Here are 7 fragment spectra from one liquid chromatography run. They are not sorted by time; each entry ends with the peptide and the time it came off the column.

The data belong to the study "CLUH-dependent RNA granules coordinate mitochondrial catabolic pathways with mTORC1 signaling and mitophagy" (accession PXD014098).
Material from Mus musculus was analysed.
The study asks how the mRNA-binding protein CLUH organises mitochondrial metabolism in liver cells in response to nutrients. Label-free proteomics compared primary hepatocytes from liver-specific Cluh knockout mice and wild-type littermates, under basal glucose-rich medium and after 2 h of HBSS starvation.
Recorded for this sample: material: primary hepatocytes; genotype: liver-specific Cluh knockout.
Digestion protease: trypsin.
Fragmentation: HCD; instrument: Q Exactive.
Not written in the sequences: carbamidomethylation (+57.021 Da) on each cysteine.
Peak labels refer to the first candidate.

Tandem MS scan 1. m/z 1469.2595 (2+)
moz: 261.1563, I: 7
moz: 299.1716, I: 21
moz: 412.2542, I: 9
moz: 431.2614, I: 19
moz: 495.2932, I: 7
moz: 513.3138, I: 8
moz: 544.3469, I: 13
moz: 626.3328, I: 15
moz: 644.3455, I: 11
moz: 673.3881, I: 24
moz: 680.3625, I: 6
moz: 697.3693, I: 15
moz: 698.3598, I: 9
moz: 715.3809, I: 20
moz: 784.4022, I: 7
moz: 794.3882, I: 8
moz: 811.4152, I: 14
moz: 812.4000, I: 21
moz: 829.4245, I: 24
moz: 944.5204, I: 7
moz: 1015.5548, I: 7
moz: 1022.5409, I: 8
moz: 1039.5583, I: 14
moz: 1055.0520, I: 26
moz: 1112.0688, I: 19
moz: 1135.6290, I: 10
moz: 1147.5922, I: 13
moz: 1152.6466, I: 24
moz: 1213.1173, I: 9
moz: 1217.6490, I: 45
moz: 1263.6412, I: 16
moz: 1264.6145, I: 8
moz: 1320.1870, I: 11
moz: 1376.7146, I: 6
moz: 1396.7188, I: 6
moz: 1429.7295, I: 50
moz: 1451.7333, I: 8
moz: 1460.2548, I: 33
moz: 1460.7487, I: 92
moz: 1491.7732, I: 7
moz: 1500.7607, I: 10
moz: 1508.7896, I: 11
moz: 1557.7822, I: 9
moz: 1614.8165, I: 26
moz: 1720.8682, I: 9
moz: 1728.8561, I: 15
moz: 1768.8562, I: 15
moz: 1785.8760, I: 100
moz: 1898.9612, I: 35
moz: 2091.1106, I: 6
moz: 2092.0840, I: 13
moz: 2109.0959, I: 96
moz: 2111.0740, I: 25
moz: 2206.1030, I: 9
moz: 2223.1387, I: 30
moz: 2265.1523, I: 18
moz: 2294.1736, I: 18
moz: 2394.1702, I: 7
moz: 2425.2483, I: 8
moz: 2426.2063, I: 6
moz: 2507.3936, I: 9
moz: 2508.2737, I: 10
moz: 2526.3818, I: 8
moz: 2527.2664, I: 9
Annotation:
y2 +NK 261.1563
y4 +GL 431.2614
y5 +L 544.3469
y6 +E 673.3881
y8 +RD 944.5204
y9 +A 1015.5548
y11 +TT 1217.6490
y13 +PD 1429.7295
y14 +A 1500.7607
y15 +G 1557.7822
y16 +G 1614.8165
y17 +N 1728.8561
y18 +G 1785.8760
y19 +I 1898.9612
y21 +PI 2109.0959
y21++ 1055.0520
y22 +N 2223.1387
y22++ 1112.0688
y23 +A 2294.1736
y23++ 1147.5922
y24++ +M 1213.1173
y25++ +T 1263.6412
y26++ +L 1320.1870
y27++ +I 1376.7146
b3 +GQI 299.1716
b4 +L 412.2542
b6 +TM 644.3455
b7 +A 715.3809
b8 +N 829.4245
b10 +PI 1039.5583
b11 +I 1152.6466
b16 1508.7896
b18 +PD 1720.8682
b24 2394.1702
y18-NH3 1768.8562
y21-NH3 2092.0840
y22-NH3 2206.1030
y25-H2O 2508.2737
b5-H2O 495.2932
b6-H2O 626.3328
b7-H2O 697.3693
b7-NH3 698.3598
b8-H2O 811.4152
b8-NH3 812.4000
b10-NH3 1022.5409
b11-NH3 1135.6290
b16-NH3 1491.7732
p-H2O++ 1460.2548
p-NH3++ 1460.7487
Putative IDs: {"GQILTMANPIIGNGGAPDTTARDELGLNK": "99%"}
Elution time: 159.5 minutes

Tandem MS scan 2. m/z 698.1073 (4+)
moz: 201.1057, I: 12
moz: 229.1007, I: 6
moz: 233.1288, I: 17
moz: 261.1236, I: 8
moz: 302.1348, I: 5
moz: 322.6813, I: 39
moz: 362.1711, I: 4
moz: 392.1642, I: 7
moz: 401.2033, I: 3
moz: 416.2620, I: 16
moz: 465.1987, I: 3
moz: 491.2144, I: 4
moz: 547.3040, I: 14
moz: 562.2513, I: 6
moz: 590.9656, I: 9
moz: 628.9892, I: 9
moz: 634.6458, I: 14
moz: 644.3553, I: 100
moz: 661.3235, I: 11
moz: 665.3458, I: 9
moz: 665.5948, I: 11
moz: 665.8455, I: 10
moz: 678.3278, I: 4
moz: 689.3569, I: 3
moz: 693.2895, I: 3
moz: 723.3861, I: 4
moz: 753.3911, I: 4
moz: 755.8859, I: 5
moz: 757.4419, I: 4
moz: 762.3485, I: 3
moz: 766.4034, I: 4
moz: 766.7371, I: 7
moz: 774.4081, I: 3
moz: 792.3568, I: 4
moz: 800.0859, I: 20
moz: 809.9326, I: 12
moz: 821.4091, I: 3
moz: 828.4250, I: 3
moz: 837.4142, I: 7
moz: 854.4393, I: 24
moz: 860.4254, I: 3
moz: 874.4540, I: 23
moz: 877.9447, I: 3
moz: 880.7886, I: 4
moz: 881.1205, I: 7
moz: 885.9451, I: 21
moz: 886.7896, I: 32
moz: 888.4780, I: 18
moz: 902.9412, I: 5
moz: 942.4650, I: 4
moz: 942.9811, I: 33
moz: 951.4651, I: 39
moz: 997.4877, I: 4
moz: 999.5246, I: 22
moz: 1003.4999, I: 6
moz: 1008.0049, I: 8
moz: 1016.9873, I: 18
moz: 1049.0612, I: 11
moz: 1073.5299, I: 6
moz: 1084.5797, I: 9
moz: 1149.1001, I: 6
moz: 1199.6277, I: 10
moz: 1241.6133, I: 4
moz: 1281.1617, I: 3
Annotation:
y4 416.2620
y5 +M 547.3040
y6 +P 644.3553
y6++ 322.6813
y7 +I 757.4419
y8 +M 888.4780
y9 +D 1003.4999
y12++ +RFA 689.3569
y13++ +Q 753.3911
y14++ +I 809.9326
y15++ +E 874.4540
y16++ +H 942.9811
y16+++ 628.9892
y17++ +I 999.5246
y18++ +V 1049.0612
y19++ +A 1084.5797
y19+++ 723.3861
y20++ +E 1149.1001
y20+++ 766.4034
y21++ +T 1199.6277
y21+++ 800.0859
y22++ +Y 1281.1617
y22+++ 854.4393
y23+++ +P 886.7896
y23++++ 665.3458
b2 +MP 229.1007
b3 +Y 392.1642
b6 +TEA 693.2895
b7 +V 792.3568
b16++ 951.4651
b16+++ 634.6458
b17++ +M 1016.9873
b17+++ 678.3278
b18++ +I 1073.5299
b16-H2O++ 942.4650
a2 201.1057
int(PY-CO) 233.1288
int(PY) 261.1236
int(TEA) 302.1348
int(PYT) 362.1711
int(TEAV) 401.2033
int(YTEA) 465.1987
int(PYTE) 491.2144
int(PYTEA) 562.2513
int(PYTEAV) 661.3235
y23++++ 13C 665.5948
y23++++ 13C2 665.8455
y20+++ 13C 766.7371
Putative IDs: {"MPYTEAVIHEIQRFADMIPMGLAR": "99%"}
Elution time: 226.5 minutes

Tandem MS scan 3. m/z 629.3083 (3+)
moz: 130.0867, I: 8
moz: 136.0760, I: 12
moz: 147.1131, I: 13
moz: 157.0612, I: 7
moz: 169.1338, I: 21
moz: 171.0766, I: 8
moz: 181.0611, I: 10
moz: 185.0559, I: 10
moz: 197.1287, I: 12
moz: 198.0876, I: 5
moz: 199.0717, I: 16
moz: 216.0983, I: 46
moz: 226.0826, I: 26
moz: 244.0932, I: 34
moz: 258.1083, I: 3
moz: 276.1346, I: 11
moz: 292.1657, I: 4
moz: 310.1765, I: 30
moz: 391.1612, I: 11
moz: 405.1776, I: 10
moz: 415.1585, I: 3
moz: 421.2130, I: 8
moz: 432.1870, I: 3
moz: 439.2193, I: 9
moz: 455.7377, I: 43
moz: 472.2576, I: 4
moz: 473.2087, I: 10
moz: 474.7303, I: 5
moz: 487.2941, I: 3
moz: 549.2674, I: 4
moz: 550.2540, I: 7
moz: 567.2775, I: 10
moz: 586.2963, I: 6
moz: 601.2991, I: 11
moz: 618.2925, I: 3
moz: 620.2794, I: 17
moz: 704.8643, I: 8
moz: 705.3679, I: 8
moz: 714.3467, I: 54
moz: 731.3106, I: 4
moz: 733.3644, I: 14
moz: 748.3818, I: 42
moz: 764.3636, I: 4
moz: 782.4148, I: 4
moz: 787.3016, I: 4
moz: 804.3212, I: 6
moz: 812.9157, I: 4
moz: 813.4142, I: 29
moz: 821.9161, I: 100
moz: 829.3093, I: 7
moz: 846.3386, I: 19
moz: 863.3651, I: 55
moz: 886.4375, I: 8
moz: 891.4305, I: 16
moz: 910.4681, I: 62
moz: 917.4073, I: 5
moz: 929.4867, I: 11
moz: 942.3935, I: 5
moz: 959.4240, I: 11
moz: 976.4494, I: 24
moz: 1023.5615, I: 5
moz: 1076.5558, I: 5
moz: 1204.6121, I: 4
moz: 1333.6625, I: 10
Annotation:
y1 +K 147.1131
y2 +Y 310.1765
y3 +E 439.2193
y4 +Q 567.2775
y5 +F 714.3467
y6 +V 813.4142
y7 +P 910.4681
y7++ 455.7377
y8 +I 1023.5615
y12++ 704.8643
y13++ +S 748.3818
y14++ +F 821.9161
y15++ +E 886.4375
b2 +NE 244.0932
b3 +F 391.1612
b8 863.3651
b8++ 432.1870
b9 +I 976.4494
y1-NH3 130.0867
y2-H2O 292.1657
y3-H2O 421.2130
y4-H2O 549.2674
y4-NH3 550.2540
y14-H2O++ 812.9157
b2-H2O 226.0826
b7-NH3 731.3106
b8-NH3 846.3386
b9-NH3 959.4240
a2 216.0983
int(PV-CO) 169.1338
int(PV) 197.1287
int(QE) 258.1083
int(FQ) 276.1346
int(FQE) 405.1776
int(PVFQ) 472.2576
int(PVFQE) 601.2991
int(PVFQEY) 764.3636
immonium Y 136.0760
y12++ 13C 705.3679
Putative IDs: {"NEFSGRGDIPVFQEYK": "99%"}
Elution time: 118.0 minutes

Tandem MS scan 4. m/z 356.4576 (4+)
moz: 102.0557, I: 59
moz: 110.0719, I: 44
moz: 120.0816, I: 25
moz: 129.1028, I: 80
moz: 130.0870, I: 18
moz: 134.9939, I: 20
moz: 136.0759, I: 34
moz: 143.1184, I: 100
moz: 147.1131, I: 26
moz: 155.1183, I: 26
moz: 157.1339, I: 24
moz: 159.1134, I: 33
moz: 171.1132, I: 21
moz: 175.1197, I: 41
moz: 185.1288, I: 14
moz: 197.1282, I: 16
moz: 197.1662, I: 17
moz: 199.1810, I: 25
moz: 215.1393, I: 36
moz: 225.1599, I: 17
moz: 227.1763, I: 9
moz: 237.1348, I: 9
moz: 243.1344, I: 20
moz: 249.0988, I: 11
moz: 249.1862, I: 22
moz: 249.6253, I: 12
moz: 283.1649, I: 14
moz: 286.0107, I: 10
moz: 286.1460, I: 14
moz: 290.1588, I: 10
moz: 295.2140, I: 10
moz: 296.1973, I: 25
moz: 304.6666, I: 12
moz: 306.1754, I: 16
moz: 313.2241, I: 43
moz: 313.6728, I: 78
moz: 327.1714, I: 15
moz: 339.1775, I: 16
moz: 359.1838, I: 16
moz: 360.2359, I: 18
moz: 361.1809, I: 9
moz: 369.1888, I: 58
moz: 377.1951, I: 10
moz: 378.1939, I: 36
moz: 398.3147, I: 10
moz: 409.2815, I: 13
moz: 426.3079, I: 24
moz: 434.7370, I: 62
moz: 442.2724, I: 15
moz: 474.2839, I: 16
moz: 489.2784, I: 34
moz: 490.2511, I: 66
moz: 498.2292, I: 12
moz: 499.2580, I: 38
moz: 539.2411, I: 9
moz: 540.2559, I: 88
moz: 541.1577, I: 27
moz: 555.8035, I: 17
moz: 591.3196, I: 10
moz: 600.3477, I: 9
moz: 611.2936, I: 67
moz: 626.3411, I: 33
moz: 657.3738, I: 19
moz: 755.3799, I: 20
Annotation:
y1 +K 147.1131
y3 +RG 360.2359
y4 +E 489.2784
y5 +H 626.3411
y5++ 313.6728
y6 +E 755.3799
y6++ 378.1939
y7++ +L 434.7370
y7+++ 290.1588
y8++ +E 499.2580
y9++ +L 555.8035
y10++ +A 591.3196
b3 +KLA 313.2241
b4 +L 426.3079
y1-H2O 129.1028
y1-NH3 130.0870
y5-H2O++ 304.6666
y6-H2O++ 369.1888
y8-H2O++ 490.2511
b2-NH3 225.1599
b3-H2O 295.2140
b3-NH3 296.1973
b4-NH3 409.2815
a4 398.3147
int(LA-CO) 157.1339
int(LA) 185.1288
int(LE-CO) 215.1393
int(LE) 243.1344
immonium E 102.0557
immonium H 110.0719
Putative IDs: {"KLALELEHERGK": "99%"}
Elution time: 44.9 minutes

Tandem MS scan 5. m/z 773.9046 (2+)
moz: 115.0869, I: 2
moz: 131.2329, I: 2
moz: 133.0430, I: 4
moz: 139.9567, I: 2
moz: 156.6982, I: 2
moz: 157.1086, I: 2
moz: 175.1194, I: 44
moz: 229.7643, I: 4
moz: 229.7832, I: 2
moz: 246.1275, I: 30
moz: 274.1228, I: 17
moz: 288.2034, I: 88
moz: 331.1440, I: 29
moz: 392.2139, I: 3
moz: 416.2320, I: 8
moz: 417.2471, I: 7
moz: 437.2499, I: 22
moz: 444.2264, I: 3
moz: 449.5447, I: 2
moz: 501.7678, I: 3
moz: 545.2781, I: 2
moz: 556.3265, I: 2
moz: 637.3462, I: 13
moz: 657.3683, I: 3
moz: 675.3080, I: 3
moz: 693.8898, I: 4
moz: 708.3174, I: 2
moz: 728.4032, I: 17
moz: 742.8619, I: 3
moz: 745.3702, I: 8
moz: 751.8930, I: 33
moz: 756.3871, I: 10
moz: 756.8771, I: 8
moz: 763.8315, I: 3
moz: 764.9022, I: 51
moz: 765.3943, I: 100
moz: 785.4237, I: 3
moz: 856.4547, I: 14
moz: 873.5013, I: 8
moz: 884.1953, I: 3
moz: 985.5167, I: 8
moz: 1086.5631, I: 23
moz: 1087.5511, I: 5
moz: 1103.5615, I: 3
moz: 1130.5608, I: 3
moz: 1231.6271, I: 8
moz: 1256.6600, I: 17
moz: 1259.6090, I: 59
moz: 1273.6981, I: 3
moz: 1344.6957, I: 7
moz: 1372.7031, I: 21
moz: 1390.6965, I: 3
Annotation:
y1 +R 175.1194
y2 +L 288.2034
y3 +E 417.2471
y7 873.5013
y7++ 437.2499
y8++ +E 501.7678
y11 +GLT 1273.6981
y11++ 637.3462
y12++ +L 693.8898
b2 +CL 274.1228
b3 +G 331.1440
b4 +L 444.2264
b5 +T 545.2781
b10 1130.5608
b11 +E 1259.6090
b12 +L 1372.7031
y1-H2O 157.1086
y4-NH3 556.3265
y5-NH3 657.3683
y6-NH3 785.4237
y7-NH3 856.4547
y8-NH3 985.5167
y9-NH3 1086.5631
y11-NH3 1256.6600
a1 133.0430
a2 246.1275
a4 416.2320
a12 1344.6957
p-H2O++ 764.9022
p-NH3++ 765.3943
Putative IDs: {"CLGLTEAQTRELR": "99%"}
Elution time: 79.7 minutes

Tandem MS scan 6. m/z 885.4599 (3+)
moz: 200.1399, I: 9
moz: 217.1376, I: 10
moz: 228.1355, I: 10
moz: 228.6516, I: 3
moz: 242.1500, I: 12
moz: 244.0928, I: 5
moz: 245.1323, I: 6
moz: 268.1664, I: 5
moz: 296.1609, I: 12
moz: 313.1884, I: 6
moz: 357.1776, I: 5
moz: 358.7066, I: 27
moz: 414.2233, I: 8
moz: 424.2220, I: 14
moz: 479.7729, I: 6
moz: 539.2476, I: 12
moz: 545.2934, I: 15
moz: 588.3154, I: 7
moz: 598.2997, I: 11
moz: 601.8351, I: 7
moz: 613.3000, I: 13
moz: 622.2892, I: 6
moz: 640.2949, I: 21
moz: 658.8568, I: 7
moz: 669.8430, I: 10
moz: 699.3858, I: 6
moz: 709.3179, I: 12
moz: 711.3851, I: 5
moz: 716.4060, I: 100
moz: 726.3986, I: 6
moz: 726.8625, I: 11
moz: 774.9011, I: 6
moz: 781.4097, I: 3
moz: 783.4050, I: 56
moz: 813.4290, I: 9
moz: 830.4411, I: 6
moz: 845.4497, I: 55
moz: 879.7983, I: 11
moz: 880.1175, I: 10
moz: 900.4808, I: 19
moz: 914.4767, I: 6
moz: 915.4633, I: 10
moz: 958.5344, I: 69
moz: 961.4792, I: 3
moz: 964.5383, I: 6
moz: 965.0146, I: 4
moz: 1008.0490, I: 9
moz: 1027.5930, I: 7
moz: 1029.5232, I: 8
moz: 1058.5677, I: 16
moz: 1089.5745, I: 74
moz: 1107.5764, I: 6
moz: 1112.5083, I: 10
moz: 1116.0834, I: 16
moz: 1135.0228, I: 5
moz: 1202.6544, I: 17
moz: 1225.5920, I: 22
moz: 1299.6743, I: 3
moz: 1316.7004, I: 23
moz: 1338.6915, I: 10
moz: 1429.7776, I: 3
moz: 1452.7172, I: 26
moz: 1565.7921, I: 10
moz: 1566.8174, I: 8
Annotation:
y6 716.4060
y6++ 358.7066
y7 +E 845.4497
y8 +I 958.5344
y8++ 479.7729
y9 +M 1089.5745
y9++ 545.2934
y10 +I 1202.6544
y10++ 601.8351
y11 +N 1316.7004
y11++ 658.8568
y12 +L 1429.7776
y15++ +PCL 900.4808
y17++ +SK 1008.0490
y18++ +T 1058.5677
y19++ +D 1116.0834
b3 +(-17.03)-QAL 296.1609
b4 +Q 424.2220
b5 +D 539.2476
b6 +T 640.2949
b10 1112.5083
b11 +L 1225.5920
b11++ 613.3000
b12++ +L 669.8430
b13 +N 1452.7172
b13++ 726.8625
b14 +I 1565.7921
b14++ 783.4050
y6-NH3 699.3858
y7-H2O++ 414.2233
y11-NH3 1299.6743
y19-NH3++ 1107.5764
b6-H2O 622.2892
b7-H2O 709.3179
b17-NH3++ 961.4792
a3 268.1664
int(LN-CO) 200.1399
int(IM-CO) 217.1376
int(LN) 228.1355
int(LQ) 242.1500
int(QD) 244.0928
int(IM) 245.1323
int(ALQ) 313.1884
int(LQD) 357.1776
int(PCLLN) 598.2997
int(PCLLNI) 711.3851
Putative IDs: {"(-17.03)-QALQDTSKPCLLNIMIEPQSTRK": "99%"}
Elution time: 159.3 minutes

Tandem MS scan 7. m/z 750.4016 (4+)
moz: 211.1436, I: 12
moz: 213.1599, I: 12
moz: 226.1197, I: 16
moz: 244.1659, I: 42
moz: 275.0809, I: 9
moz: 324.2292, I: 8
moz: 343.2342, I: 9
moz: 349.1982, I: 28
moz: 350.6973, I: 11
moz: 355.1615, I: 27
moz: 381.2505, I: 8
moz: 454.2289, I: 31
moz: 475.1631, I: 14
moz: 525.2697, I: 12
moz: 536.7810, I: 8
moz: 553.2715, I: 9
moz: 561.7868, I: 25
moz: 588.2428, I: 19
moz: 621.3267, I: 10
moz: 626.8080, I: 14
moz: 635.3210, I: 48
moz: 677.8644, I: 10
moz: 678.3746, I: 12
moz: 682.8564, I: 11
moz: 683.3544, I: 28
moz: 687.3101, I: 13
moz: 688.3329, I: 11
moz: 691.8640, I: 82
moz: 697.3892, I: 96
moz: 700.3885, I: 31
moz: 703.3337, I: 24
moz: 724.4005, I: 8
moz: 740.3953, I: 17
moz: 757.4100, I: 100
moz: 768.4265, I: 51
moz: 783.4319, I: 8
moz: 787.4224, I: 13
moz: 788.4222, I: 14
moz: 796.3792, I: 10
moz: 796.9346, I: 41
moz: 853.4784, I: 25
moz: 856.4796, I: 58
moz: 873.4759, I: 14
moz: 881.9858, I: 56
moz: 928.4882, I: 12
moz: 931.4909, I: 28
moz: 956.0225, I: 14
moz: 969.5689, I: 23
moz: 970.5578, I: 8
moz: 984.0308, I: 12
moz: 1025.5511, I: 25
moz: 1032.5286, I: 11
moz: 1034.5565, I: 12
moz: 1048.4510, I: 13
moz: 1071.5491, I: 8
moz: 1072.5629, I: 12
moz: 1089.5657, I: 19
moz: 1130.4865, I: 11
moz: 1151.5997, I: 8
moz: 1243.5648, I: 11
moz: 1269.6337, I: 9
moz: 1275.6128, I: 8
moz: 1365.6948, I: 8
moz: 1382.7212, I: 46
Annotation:
y2 +PK 244.1659
y3 +V 343.2342
y6 +PQE 697.3892
y6++ 349.1982
y7 +A 768.4265
y8 +Y 931.4909
y9 +T 1032.5286
y10 +G 1089.5657
b8 928.4882
b10++ +GH 561.7868
b11 +F 1269.6337
b11++ 635.3210
b12 +I 1382.7212
b12++ 691.8640
b13++ +P 740.3953
b14++ +I 796.9346
b15++ +L 853.4784
b16++ +G 881.9858
b18++ +FG 984.0308
b19++ +T 1034.5565
b21++ +YA 1151.5997
y10-H2O 1071.5491
y16-H2O++ 856.4796
b10-NH3++ 553.2715
b11-NH3++ 626.8080
b12-NH3 1365.6948
b12-H2O++ 682.8564
b12-NH3++ 683.3544
b14-NH3++ 788.4222
b16-NH3++ 873.4759
b19-H2O++ 1025.5511
int(IP) 211.1436
int(PQ) 226.1197
int(IPI) 324.2292
int(PQE) 355.1615
int(PILG) 381.2505
int(PQEV) 454.2289
Putative IDs: {"QQTVRLSDGHFIPILGFGTYAPQEVPK": "99%"}
Elution time: 175.2 minutes